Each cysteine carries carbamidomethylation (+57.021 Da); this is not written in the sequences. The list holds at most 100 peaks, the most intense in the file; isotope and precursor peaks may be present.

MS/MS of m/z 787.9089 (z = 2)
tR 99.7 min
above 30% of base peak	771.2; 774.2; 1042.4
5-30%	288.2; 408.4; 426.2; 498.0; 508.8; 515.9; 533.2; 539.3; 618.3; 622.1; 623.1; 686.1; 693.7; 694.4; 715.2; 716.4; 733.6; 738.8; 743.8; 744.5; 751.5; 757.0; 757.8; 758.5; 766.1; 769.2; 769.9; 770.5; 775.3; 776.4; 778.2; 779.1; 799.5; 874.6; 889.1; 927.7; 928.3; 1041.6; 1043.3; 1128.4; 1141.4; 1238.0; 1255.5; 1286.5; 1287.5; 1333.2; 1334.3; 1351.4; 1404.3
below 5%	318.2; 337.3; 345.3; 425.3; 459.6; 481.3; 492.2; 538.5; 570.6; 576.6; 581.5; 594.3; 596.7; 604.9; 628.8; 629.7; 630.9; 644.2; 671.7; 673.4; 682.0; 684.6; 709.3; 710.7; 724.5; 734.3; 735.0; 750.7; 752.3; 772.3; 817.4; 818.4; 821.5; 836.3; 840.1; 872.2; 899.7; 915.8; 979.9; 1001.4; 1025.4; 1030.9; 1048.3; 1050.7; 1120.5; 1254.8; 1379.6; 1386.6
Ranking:
1. TAM(ox)NVNEIFMAIAK(+6): high
Modifications: oxidation on M3 and a heavy SILAC label on K14
Backbone bonds with an ion: 8 of 13
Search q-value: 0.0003
Precursor neutral mass: 1573.803 Da
Labelled peaks:
408.4,y4
539.3,y5
686.1,y6
928.3,y8
1042.4,y9
1141.4,y10
1255.5,y11
533.2,b5
889.1,b8
1351.4,b12
1025.4,y9-NH3
515.9,b5-NH3
872.2,b8-NH3
1043.3,y9 isotope

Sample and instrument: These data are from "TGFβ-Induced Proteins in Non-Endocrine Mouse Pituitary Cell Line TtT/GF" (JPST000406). Species of origin: Mus musculus. Conditions of this sample: strain: TtT/GF; material: cultured cells; silac mix: vehicle (light) and TGFβ (heavy); fraction: fraction 9. The protein sample was treated with trypsin for digestion. Instrument of acquisition: LTQ Orbitrap. Fragments were measured at unit resolution, so match them within 0.5 m/z.